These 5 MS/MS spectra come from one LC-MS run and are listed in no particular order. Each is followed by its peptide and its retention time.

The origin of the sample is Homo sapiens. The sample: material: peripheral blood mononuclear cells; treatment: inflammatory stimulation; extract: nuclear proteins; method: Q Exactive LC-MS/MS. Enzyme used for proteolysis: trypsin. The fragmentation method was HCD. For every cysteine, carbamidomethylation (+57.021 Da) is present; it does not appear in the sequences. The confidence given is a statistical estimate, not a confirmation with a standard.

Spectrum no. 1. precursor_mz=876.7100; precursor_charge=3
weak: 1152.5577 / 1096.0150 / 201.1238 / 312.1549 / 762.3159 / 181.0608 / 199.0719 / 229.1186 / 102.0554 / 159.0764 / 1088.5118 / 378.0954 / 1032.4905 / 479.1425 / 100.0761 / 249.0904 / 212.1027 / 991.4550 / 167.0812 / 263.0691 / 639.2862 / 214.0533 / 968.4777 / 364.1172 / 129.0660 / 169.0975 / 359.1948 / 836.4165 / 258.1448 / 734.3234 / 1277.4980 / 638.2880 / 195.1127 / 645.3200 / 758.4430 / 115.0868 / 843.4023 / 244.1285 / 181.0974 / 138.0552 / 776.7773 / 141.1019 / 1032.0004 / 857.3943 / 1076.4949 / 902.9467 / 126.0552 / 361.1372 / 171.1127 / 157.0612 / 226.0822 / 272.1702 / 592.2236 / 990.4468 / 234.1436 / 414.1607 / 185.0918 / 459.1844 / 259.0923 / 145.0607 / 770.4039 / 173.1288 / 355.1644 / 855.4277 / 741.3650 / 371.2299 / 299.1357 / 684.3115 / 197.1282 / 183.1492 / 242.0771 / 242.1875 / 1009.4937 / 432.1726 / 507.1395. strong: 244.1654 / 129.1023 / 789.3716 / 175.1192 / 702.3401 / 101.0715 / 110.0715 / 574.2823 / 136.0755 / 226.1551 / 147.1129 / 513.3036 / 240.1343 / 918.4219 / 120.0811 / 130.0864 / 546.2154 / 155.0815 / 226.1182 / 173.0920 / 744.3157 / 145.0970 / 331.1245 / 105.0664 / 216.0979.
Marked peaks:
- imm Q, 101.0715
- imm E, 102.0554
- y1-H2O, 129.1023
- y1-NH3, 130.0864
- a2, 145.0970
- y1, 147.1129
- b2-H2O, 155.0815
- b2, 173.0920
- b3-H2O, 212.1027
- internal-SGA, 216.0979
- y2-H2O, 226.1551
- y4²⁺, 244.1285
- y2, 244.1654
- b4-H2O, 299.1357
- internal-SQD, 331.1245
- y3, 359.1948
- internal-TGSD, 361.1372
- internal-TM[Oxidation]D, 364.1172
- internal-M[Oxidation]DD, 378.0954
- b5-H2O, 414.1607
- b5, 432.1726
- internal-TM[Oxidation]DD, 479.1425
- internal-M[Oxidation]DDE, 507.1395
- y5, 574.2823
- y6, 645.3200
- y7, 702.3401
- b9-H2O, 744.3157
- y8, 789.3716
- b10-H2O, 857.3943
- y9, 918.4219
- b11, 990.4468
- y12, 1277.4980
Leading candidate: ATGSDSSGVIDLTM[Oxidation]DDEESGASQDPK
Match confidence: 0.99
Runners-up: none
Recorded at 77.9 min

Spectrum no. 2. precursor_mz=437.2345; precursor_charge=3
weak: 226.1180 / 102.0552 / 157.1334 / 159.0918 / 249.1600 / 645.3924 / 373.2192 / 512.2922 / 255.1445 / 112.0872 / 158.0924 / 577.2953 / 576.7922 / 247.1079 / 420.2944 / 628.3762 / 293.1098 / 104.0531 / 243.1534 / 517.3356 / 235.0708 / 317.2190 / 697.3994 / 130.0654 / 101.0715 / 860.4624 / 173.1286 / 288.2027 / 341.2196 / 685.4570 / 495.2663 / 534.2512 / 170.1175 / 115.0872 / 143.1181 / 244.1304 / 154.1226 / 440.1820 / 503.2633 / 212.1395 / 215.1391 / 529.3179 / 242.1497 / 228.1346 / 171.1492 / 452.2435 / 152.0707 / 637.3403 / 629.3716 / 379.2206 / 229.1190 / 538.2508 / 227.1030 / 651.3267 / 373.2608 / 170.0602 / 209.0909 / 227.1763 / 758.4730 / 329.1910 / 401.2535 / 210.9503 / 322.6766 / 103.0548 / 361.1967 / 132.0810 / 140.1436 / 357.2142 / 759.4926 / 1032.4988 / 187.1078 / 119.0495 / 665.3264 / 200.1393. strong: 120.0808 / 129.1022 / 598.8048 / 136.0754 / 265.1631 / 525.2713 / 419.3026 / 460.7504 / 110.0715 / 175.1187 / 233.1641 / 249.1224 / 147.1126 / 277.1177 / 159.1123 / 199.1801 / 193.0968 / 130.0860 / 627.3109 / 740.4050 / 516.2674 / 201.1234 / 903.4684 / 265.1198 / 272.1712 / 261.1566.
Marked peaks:
- imm E, 102.0552
- imm R-NH3, 112.0872
- imm F, 120.0808
- imm Y, 136.0754
- y1-NH3, 158.0924
- y1, 175.1187
- internal-LD-CO, 201.1234
- internal-LD, 229.1190
- a2, 233.1641
- internal-FE-CO, 249.1224
- y2-NH3, 255.1445
- b2, 261.1566
- y4²⁺, 265.1631
- y2, 272.1712
- internal-FE, 277.1177
- y5²⁺, 322.6766
- y3, 373.2192
- y6²⁺, 379.2206
- internal-FEY, 440.1820
- y7²⁺, 460.7504
- y4-NH3, 512.2922
- y8-H2O²⁺, 516.2674
- y8²⁺, 525.2713
- y4, 529.3179
- y9²⁺, 598.8048
- y6-NH3, 740.4050
- y7-NH3, 903.4684
Leading candidate: IFEYLDRTPR
Match confidence: 0.99
Runners-up: none
Recorded at 64.7 min

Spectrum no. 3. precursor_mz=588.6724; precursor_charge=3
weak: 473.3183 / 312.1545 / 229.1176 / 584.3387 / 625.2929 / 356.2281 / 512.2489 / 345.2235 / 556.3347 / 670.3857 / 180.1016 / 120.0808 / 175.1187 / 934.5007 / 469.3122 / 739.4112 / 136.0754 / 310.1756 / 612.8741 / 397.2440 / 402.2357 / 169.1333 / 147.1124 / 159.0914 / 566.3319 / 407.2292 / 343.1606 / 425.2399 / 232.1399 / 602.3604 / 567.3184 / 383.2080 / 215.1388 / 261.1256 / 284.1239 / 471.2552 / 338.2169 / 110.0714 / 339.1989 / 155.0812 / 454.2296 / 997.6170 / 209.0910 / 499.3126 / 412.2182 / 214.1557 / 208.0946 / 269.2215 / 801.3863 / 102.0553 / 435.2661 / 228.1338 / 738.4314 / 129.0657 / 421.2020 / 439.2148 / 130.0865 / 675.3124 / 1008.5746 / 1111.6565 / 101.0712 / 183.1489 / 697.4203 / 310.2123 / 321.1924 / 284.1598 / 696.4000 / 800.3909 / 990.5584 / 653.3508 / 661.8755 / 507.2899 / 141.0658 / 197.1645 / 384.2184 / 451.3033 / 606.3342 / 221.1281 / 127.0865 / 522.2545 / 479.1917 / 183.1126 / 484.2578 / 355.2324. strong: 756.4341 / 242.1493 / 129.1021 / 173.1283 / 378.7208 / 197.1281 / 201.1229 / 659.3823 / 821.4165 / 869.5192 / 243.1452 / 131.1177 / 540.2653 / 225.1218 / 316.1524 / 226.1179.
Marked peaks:
- imm Q, 101.0712
- imm E, 102.0553
- internal-PG-CO, 127.0865
- internal-PG, 155.0812
- internal-LS-CO, 173.1283
- y1, 175.1187
- internal-LS-H2O, 183.1126
- a2, 197.1281
- internal-LS, 201.1229
- b2-NH3, 208.0946
- b2, 225.1218
- internal-IN, 228.1338
- internal-LD, 229.1176
- y2, 232.1399
- internal-NK, 243.1452
- internal-PGE, 284.1239
- a3, 284.1598
- b3, 312.1545
- internal-SLD, 316.1524
- y6-H2O²⁺, 321.1924
- internal-DIN, 343.1606
- y3, 345.2235
- internal-INK, 356.2281
- y7²⁺, 378.7208
- a4, 397.2440
- b4-H2O, 407.2292
- internal-PGEK, 412.2182
- b4, 425.2399
- y8²⁺, 435.2661
- internal-INKL, 469.3122
- internal-DINK, 471.2552
- y4, 473.3183
- y9²⁺, 499.3126
- b5-H2O, 522.2545
- b5, 540.2653
- y10²⁺, 556.3347
- y5, 602.3604
- y11²⁺, 612.8741
- b6, 653.3508
- y6, 659.3823
- y12-NH3²⁺, 661.8755
- y12²⁺, 670.3857
- y7-H2O, 738.4314
- y7-NH3, 739.4112
- y7, 756.4341
- y8, 869.5192
- b9-H2O, 990.5584
- y9, 997.6170
- b9, 1008.5746
- y10, 1111.6565
Leading candidate: [Gln->pyro-Glu]-QLSLDINKLPGEKLGR
Match confidence: 0.99
Runners-up: none
Recorded at 134.0 min

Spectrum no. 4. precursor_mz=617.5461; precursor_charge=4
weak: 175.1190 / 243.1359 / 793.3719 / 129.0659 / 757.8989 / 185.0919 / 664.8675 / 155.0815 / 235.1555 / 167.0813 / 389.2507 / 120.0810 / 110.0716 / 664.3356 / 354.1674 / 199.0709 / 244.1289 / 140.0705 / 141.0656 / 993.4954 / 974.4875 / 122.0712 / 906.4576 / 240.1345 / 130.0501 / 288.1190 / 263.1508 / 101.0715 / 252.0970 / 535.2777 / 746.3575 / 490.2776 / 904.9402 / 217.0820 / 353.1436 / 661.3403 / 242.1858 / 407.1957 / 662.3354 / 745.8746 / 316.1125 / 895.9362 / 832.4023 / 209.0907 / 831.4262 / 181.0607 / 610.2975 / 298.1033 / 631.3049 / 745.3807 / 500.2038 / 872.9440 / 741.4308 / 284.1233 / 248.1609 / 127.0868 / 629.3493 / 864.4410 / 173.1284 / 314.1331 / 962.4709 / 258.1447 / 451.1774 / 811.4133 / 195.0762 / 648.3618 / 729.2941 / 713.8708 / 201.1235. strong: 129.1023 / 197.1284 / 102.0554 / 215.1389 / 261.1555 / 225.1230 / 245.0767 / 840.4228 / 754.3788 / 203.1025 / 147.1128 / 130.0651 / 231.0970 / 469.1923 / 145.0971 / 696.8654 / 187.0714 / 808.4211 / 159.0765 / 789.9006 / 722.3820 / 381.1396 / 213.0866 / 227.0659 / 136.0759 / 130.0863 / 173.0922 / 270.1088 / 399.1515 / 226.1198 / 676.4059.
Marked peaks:
- a1, 102.0554
- y1-H2O, 129.1023
- y1-NH3, 130.0863
- y1, 147.1128
- y5³⁺, 197.1284
- a2, 215.1389
- b2-H2O, 225.1230
- b2, 243.1359
- y2-NH3, 244.1289
- y2, 261.1555
- internal-DAT-H2O, 270.1088
- internal-DAT, 288.1190
- internal-EDA-H2O, 298.1033
- internal-EDA, 316.1125
- b3-H2O, 354.1674
- y3, 389.2507
- b4-H2O, 469.1923
- y11-CH4SO²⁺, 629.3493
- y11²⁺, 661.3403
- y12-CH4SO²⁺, 664.8675
- y6, 676.4059
- y12²⁺, 696.8654
- y13-CH4SO²⁺, 722.3820
- y13-H2O²⁺, 745.3807
- y13-NH3²⁺, 745.8746
- y13²⁺, 754.3788
- y14-CH4SO²⁺, 757.8989
- y14²⁺, 789.9006
- y15-CH4SO²⁺, 808.4211
- y15-H2O²⁺, 831.4262
- y15²⁺, 840.4228
- y16-CH4SO²⁺, 872.9440
- y16-H2O²⁺, 895.9362
- y16²⁺, 904.9402
Leading candidate: ELEDATETADAM[Oxidation]NREVSSLKNK
Match confidence: 0.99
Runners-up: none
Recorded at 30.1 min

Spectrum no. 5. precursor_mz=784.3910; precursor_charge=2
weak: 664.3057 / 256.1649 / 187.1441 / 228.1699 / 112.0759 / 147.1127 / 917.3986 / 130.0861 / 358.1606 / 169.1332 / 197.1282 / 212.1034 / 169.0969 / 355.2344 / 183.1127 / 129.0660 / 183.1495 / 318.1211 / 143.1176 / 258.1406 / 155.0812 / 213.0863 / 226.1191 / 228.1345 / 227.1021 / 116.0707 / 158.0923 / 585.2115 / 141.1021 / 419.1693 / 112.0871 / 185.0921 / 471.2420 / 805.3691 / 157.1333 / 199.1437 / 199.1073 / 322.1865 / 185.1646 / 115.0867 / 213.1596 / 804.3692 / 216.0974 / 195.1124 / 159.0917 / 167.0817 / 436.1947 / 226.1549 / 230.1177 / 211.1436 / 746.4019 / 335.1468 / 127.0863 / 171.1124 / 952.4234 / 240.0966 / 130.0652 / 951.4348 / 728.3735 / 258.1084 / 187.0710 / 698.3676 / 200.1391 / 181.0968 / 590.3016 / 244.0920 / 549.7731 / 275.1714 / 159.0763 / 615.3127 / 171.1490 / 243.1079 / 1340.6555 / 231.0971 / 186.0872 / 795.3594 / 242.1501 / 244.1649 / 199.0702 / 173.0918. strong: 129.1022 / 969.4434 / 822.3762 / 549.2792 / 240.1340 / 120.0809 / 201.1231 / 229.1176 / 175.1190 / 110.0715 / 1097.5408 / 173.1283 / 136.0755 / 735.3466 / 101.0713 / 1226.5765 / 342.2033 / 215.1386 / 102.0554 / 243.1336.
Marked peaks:
- imm E, 102.0554
- imm R-NH3, 112.0871
- imm F, 120.0809
- y1-NH3, 158.0923
- internal-SA, 159.0763
- y1, 175.1190
- internal-AD, 187.0710
- internal-LT-CO, 187.1441
- internal-LT-H2O, 197.1282
- a2, 201.1231
- internal-LT, 215.1386
- b2, 229.1176
- internal-IE, 243.1336
- y2-NH3, 318.1211
- y2, 335.1468
- b3, 342.2033
- internal-DIE, 358.1606
- y3-NH3, 419.1693
- y3, 436.1947
- b4, 471.2420
- y4, 549.2792
- y5, 664.3057
- y6, 735.3466
- b6, 746.4019
- y7-H2O, 804.3692
- y7, 822.3762
- y8-H2O, 951.4348
- y8-NH3, 952.4234
- y8, 969.4434
- y9, 1097.5408
- y10, 1226.5765
Leading candidate: IDIEKFSADLTCR
Match confidence: 0.99
Runners-up: none
Recorded at 116.1 min